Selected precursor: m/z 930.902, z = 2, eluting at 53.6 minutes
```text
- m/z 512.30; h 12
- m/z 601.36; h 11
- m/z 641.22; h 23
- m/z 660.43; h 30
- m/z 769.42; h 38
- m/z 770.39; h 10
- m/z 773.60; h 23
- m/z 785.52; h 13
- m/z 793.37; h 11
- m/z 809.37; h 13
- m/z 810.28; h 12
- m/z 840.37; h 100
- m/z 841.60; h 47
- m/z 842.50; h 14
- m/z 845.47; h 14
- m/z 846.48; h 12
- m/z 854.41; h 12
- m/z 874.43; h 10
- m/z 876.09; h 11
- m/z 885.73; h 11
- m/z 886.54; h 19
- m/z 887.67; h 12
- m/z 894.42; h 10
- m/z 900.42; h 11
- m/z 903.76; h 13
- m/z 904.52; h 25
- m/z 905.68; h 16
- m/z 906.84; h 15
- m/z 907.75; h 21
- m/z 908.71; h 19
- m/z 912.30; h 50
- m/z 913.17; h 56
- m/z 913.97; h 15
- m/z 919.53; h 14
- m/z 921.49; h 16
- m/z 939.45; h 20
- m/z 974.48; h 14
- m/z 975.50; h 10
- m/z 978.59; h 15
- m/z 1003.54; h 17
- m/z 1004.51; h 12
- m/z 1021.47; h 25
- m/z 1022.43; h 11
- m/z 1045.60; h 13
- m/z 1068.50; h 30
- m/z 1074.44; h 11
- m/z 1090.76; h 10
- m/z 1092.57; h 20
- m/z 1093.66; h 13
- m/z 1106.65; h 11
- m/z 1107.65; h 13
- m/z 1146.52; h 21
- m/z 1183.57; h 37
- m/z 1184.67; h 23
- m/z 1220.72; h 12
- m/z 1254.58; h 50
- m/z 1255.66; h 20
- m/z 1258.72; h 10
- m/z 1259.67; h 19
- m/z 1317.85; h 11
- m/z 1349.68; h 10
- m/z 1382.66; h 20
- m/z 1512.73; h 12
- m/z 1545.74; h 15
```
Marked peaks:
- 512.30: y4
- 641.22: y5
- 660.43: b5-H2O
- 769.42: y6
- 770.39: y6 isotope
- 773.60: y13++
- 793.37: b6
- 840.37: y7
- 894.42: a7
- 921.49: y8-H2O
- 939.45: y8
- 1003.54: b8-H2O
- 1004.51: b8-H2O isotope
- 1021.47: b8
- 1022.43: b8 isotope
- 1068.50: y9
- 1074.44: b9-H2O
- 1092.57: b9
- 1093.66: b9 isotope
- 1183.57: y10
- 1184.67: y10 isotope
- 1254.58: y11
- 1255.66: y11 isotope
- 1349.68: b11
- 1382.66: y12
- 1512.73: b12
- 1545.74: y13
First choice: EWYQADEVAQEYDSK - 0.99
Modified residues: none | Formula: C82H113N19O31 | Calculated monoisotopic mass: 1859.7850 Da | Intensity explained: 50% | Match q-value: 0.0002 | Order not fixed by the main ion series: E1-W2, D13-K15

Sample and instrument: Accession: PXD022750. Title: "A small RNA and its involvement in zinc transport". organism=Haloferax volcanii. The study characterises the small RNA s479 of the halophilic archaeon Haloferax volcanii by comparing a s479 deletion strain with the wild type. Triplicate cultures of each strain were split into cytosolic and membrane fractions, and each fraction was analysed by label-free GeLC-MS/MS to find proteins under s479 control. Experimental condition: strain: H66; genotype: wild type; material: cells; extract: cytosolic fraction; medium: Hv-Ca medium with uracil; time: exponential phase (OD650 0.6-0.74). The sample was digested using trypsin. Fragmentation by CID; spectra measured on LTQ Orbitrap Velos. Fragment m/z values are accurate only to about 0.5.